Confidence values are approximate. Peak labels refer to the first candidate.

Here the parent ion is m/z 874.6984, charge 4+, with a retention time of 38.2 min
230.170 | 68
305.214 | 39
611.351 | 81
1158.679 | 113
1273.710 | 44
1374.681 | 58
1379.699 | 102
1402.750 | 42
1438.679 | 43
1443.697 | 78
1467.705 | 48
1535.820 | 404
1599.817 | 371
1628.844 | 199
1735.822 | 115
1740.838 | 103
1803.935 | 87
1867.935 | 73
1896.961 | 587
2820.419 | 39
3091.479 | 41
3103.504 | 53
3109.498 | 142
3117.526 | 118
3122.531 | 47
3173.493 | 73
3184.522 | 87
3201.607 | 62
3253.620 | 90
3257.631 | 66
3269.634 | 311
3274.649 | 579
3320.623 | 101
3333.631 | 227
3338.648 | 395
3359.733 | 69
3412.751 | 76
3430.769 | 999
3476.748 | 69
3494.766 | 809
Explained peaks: 305.214 (cleaved tag), 611.351 (y2+), 1158.679 (y4+), 1273.710 (y5+), 1402.750 (y6+), 1535.820 (b8-CH4SO+), 1599.817 (b8+), 1628.844 (y8+), 1803.935 (b11-CH4SO+), 1867.935 (b11+), 1896.961 (y11+)
Candidates, best first:
#1 [TMTpro]-M[Oxidation]NEEVK[TMTpro]EDPGNPEEDK[TMTpro]DC[Carbamidomethyl]K[TMTpro] (good)
Modified residues: a TMTpro tag on the N-terminus, oxidation on M1, a TMTpro tag on K6, a TMTpro tag on K16, carbamidomethylation on C18 and a TMTpro tag on K19 | Formula: C122[13C]28H243N29[15N]8O52S2 | Intensity explained: 29% | Bonds covered: 6 of 18 | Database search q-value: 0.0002

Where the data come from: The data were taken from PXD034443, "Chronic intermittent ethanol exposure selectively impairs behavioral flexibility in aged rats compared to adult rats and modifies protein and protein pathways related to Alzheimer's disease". The sample analysed here came from Rattus norvegicus. Sample conditions: material: hippocampus; time: young adult (8 weeks old at start); tmt mix: ethanol gavage and water gavage rats; fraction: 13. Digested with trypsin. These spectra were measured on Q Exactive HF.